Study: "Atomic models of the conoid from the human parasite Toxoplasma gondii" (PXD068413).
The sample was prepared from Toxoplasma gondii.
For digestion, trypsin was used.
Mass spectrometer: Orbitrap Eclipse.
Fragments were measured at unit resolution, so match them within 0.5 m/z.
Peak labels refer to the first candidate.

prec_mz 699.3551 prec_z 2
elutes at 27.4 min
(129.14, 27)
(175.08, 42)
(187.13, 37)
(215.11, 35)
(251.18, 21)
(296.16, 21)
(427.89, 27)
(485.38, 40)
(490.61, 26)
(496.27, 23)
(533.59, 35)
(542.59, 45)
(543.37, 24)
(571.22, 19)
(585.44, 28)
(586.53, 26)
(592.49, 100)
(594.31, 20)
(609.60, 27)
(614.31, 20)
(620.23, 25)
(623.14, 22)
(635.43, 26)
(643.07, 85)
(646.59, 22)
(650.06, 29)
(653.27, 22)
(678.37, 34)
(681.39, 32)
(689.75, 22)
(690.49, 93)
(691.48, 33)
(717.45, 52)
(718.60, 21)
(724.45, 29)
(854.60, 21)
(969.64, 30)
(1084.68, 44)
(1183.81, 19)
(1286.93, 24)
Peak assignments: {"175.08": "y1", "187.13": "a2", "215.11": "b2", "296.16": "b3-H2O", "427.89": "y7^2+", "485.38": "y8^2+", "592.49": "y10^2+", "643.07": "y11^2+", "646.59": "y5", "681.39": "b6", "690.49": "precursor-H2O^2+", "717.45": "y6", "718.60": "y6 13C", "724.45": "a7", "854.60": "y7", "969.64": "y8", "1084.68": "y9", "1183.81": "y10"}
What it could be: {"LTVDDHAQETLR": "almost certain"}
Modifications: none
Monoisotopic mass: 1396.6947 Da
Precursor error: +0.7 ppm
Bonds covered: 8 of 11
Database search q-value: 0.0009
Protein match: Phosphoglycerate mutase family protein (TGME49_276210, S8GJA5)
Protein positions: 670-681
Organism: Toxoplasma gondii
Residues the ladder does not order: Q8-L11